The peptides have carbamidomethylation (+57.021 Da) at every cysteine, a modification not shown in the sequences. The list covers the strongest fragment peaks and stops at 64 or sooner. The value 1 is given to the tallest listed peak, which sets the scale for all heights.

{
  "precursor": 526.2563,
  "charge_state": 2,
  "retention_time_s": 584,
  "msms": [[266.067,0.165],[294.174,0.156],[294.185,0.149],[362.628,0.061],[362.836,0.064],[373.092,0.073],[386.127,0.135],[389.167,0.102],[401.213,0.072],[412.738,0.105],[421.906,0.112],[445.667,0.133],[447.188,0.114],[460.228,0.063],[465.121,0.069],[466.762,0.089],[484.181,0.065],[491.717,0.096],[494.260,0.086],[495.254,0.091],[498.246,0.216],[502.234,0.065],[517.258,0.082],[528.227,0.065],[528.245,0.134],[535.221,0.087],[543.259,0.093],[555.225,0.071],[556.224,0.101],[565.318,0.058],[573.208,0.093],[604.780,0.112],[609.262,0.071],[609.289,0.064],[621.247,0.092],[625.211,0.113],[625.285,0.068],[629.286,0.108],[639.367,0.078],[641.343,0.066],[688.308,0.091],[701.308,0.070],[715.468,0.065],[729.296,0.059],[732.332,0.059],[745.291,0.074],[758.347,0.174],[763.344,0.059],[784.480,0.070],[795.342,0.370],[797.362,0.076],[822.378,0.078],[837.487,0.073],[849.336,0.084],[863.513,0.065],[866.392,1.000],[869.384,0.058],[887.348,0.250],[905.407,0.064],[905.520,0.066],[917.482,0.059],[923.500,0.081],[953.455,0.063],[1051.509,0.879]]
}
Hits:
1) GKADADAEFK, probability 99%
Molecular formula: C45H70N12O17 | Calculated mass: 1050.4982 Da | Precursor mass error: -0.1 ppm | Matched intensity: 39% | Order not shown by the fragments: G1-K2, D4-A5
Explained peaks:
  294.185 y(2)
  389.167 y(7)-H2O++
  494.260 y(4)
  517.258 precursor-H2O++
  609.289 y(5)
  629.286 b(7)
  758.347 b(8)
  795.342 y(7)
  866.392 y(8)
  905.407 b(9)
  1051.509 precursor

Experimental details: Taxonomy: Oryza sativa. Recorded for this sample: strain: Zhonghua 11; genotype: pAct::DNR1-Flag transgenic; treatment: anti-Flag co-immunoprecipitation of DNR1-Flag; extract: anti-Flag immunoprecipitate, gel band. The proteins had been digested by trypsin. Fragmentation by CID; spectra measured on autoflex.